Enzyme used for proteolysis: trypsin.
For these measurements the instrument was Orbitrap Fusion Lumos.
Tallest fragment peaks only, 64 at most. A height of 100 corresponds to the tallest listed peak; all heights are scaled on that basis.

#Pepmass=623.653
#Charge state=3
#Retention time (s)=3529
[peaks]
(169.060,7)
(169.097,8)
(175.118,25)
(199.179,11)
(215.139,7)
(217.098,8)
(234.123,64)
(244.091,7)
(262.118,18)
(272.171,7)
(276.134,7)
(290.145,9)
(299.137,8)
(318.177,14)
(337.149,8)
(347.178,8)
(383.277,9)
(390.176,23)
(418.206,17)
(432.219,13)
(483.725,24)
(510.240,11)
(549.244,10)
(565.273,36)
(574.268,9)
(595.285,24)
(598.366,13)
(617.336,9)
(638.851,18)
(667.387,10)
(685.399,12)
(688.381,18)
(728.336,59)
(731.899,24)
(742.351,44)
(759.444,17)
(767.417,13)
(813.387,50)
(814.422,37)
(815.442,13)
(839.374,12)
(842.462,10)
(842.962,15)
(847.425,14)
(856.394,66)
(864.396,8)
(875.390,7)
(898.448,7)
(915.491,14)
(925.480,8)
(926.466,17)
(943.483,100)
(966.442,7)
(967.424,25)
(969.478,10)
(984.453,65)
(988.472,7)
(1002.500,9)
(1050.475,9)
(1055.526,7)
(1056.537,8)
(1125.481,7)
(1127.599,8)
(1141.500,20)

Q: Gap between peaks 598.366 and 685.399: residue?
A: The step is 87.033; serine (S) has residue mass 87.032 and matches it.

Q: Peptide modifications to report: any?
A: No, nothing to report.

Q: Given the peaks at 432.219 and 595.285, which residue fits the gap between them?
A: Between the peaks lies a gap of 163.066, matching tyrosine (Y), for which the residue mass is 163.063.

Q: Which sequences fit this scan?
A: RLITNSEEIAFYNGNK - very high

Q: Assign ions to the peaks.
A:
| m/z | ion |
|---|---|
| 318.177 | y3 +GNK |
| 432.219 | y4 +N |
| 595.285 | y5 +Y |
| 742.351 | y6 +F |
| 813.387 | y7 +A |
| 926.466 | y8 +I |
| 383.277 | b3 +RLI |
| 598.366 | b5 +TN |
| 685.399 | b6 +S |
| 943.483 | b8 +EE |
| 1127.599 | b10 +IA |
| 667.387 | b6-H2O |
| 925.480 | b8-H2O |
| 915.491 | a8 |

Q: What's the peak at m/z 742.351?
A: The signal at m/z 742.351 corresponds to y6, namely the last 6 residues (FYNGNK), charge 1+.